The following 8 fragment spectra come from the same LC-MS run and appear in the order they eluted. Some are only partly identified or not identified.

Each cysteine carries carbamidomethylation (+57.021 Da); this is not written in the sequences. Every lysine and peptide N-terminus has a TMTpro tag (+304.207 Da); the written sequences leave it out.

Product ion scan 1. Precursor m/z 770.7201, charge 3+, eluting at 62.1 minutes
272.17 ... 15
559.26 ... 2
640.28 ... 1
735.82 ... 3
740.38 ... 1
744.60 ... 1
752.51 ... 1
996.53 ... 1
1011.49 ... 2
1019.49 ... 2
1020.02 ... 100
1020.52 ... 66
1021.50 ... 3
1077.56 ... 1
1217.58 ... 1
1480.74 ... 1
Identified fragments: y2 (272.17) | b3 (640.28) | b7 (996.53) | b16²⁺ (1020.02) | b12 (1480.74)
Candidates, best first: {"FSTVAGEQGSPDTWRDPR": 0.60, "another sequence or form": 0.40}

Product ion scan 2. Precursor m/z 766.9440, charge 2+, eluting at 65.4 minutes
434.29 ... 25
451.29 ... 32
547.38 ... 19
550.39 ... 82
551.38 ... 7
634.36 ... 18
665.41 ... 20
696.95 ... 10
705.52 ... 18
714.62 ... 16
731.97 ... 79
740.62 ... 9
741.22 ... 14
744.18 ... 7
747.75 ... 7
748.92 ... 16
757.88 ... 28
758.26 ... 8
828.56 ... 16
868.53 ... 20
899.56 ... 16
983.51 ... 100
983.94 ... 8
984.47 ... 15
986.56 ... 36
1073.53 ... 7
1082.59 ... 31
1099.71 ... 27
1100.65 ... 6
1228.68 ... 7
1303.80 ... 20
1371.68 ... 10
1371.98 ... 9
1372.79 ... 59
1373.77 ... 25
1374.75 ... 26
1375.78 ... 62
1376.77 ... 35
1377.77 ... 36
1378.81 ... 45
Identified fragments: b1 (434.29) | y1 (451.29) | b2 (547.38) | y2 (550.39) | y2 isotope (551.38) | b3 (634.36) | y3 (665.41) | b4 (705.52) | precursor-H2O²⁺ (757.88) | y4 (828.56) | b5 (868.53) | y5 (899.56) | b6 (983.51) | y6 (986.56) | b7 (1082.59) | y7 (1099.71) | y7 isotope (1100.65)
Candidates, best first: {"ELSAYDVK": 0.99}

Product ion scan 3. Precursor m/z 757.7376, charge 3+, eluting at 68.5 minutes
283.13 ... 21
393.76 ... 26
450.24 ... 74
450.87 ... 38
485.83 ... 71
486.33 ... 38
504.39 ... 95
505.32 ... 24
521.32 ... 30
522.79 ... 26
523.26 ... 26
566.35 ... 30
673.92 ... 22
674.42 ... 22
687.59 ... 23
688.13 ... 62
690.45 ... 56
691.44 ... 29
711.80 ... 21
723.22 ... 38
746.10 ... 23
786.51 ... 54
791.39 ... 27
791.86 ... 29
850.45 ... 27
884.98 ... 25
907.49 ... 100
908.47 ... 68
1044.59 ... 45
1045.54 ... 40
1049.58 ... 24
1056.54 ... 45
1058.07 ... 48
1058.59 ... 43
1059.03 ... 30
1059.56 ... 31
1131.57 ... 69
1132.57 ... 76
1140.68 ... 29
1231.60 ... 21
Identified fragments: b5²⁺ (393.76) | b2-H2O (486.33) | b2 (504.39) | b2 isotope (505.32) | b8²⁺ (521.32) | y9²⁺ (522.79) | y10²⁺ (566.35) | b11-H2O²⁺ (673.92) | y6 (690.45) | y6 isotope (691.44) | b12²⁺ (711.80) | b5 (786.51) | b13²⁺ (791.86) | y7 (850.45) | y8 (907.49) | y8 isotope (908.47) | y9 (1044.59) | y10 (1131.57) | b9 (1140.68)
Candidates, best first: {"AQPGQIAAVSHGCPSALFR": 0.90}

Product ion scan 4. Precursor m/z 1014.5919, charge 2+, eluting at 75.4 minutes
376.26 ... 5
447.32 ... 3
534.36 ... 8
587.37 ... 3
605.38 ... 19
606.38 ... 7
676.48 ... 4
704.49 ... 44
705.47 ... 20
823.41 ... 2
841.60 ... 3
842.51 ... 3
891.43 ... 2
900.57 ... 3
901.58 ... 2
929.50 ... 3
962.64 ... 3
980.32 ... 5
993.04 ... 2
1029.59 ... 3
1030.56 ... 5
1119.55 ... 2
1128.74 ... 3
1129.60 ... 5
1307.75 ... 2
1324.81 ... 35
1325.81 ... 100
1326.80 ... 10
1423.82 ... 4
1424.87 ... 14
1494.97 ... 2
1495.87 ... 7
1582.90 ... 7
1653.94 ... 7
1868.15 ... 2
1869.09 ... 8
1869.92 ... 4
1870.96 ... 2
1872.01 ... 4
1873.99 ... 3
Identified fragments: b1 (376.26) | b2 (447.32) | b3 (534.36) | b4-H2O (587.37) | b4 (605.38) | b4 isotope (606.38) | a5 (676.48) | b5 (704.49) | b5 isotope (705.47) | y9-H2O (823.41) | y9 (841.60) | b7 (900.57) | b7 isotope (901.58) | y11 (1029.59) | y12 (1128.74) | y14-NH3 (1307.75) | y14 (1324.81) | y15 (1423.82) | y16 (1494.97)
Candidates, best first: {"AASAVPVVTSPAAVASAVR": 0.90}

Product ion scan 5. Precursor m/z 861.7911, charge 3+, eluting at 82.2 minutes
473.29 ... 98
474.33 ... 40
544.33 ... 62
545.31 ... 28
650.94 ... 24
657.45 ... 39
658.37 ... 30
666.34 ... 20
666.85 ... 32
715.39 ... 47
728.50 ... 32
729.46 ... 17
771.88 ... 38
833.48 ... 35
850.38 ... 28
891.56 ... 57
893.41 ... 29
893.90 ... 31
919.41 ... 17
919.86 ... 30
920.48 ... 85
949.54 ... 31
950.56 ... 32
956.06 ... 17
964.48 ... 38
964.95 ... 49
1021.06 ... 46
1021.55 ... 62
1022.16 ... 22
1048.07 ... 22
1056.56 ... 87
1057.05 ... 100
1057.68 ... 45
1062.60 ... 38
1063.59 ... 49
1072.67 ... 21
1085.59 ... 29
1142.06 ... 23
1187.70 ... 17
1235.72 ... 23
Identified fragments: y4 (473.29) | y4 isotope (474.33) | y5 (544.33) | y5 isotope (545.31) | y6 (657.45) | y7 (728.50) | y7 isotope (729.46) | b5 (850.38) | b14²⁺ (893.41) | b15-H2O²⁺ (919.41) | b6 (949.54) | b16²⁺ (964.48) | b7 (1062.60)
Candidates, best first: {"TDDTIVIGTEYGNTAALAGLQR": 0.90}

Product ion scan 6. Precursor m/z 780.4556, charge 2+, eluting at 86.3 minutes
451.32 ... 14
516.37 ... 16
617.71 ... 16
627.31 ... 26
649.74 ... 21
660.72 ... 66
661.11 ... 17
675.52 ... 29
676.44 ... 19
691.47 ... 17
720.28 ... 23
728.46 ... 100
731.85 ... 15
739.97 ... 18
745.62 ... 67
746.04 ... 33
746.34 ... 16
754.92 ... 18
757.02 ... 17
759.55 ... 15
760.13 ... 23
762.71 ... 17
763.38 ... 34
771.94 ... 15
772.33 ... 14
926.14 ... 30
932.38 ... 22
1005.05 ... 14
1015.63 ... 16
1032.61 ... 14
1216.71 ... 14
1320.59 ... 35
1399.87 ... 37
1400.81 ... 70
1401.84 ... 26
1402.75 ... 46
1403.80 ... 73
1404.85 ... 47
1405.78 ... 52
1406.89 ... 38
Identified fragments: b4 (675.52) | b6 (932.38)
Candidates, best first: {"GALEQEVLAAVR": 0.90}

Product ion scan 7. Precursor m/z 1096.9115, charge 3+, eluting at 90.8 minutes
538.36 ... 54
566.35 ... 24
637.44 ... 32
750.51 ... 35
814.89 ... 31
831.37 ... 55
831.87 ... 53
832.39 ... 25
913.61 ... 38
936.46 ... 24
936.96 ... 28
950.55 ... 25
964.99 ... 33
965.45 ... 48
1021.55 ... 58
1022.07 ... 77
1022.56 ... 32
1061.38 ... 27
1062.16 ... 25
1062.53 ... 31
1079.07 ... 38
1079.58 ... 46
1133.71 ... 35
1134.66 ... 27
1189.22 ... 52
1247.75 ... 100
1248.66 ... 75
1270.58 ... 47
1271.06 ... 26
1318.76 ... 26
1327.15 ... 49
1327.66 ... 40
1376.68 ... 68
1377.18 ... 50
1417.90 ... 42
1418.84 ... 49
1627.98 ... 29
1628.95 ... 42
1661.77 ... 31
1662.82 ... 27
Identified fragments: y2 (538.36) | b8²⁺ (566.35) | y3 (637.44) | y4 (750.51) | y12²⁺ (814.89) | b12²⁺ (831.37) | y5 (913.61) | b14²⁺ (936.96) | b15²⁺ (965.45) | b16²⁺ (1021.55) | y16²⁺ (1079.58) | y7 (1133.71) | y7 isotope (1134.66) | y8 (1247.75) | y8 isotope (1248.66) | b20²⁺ (1270.58) | b21²⁺ (1327.15) | b22²⁺ (1376.68) | y10 (1417.90) | b10 (1418.84) | y12 (1627.98) | b12 (1661.77) | b12 isotope (1662.82)
Candidates, best first: {"APEGHTYAWTENPLGINGYYLVSK": 0.90}

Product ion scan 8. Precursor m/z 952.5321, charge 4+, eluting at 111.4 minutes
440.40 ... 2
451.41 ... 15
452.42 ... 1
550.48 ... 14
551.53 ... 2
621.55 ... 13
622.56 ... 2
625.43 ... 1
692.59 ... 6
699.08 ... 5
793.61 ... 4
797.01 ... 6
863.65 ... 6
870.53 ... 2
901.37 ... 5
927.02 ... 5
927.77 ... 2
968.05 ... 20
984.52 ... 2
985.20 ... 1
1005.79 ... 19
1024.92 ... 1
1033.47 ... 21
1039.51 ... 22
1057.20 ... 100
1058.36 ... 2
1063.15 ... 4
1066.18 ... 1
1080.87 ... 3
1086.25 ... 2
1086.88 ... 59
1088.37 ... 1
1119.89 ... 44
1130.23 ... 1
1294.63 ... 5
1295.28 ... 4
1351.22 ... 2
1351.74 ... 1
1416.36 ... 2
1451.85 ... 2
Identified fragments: y1 (451.41) | y1 isotope (452.42) | y2 (550.48) | y2 isotope (551.53) | y3 (621.55) | y3 isotope (622.56) | y4 (692.59) | b8²⁺ (699.08) | y5 (793.61) | b10²⁺ (797.01) | b11²⁺ (870.53) | b12²⁺ (927.02) | b13²⁺ (984.52) | b14-H2O²⁺ (1057.20) | b18²⁺ (1294.63)
Candidates, best first: {"AAKPTGDFPVFLDYQDDVLEALTAAVK": 0.99}

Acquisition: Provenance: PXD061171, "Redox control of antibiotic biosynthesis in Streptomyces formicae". The sample was prepared from Streptomyces formicae. Sample details: material: whole-cell biomass; medium: SFM agar; time: 5 days growth. Digestion protease: trypsin. The fragmentation method was CID, and the measurements were made on Orbitrap Eclipse. Fragment m/z values are accurate only to about 0.5.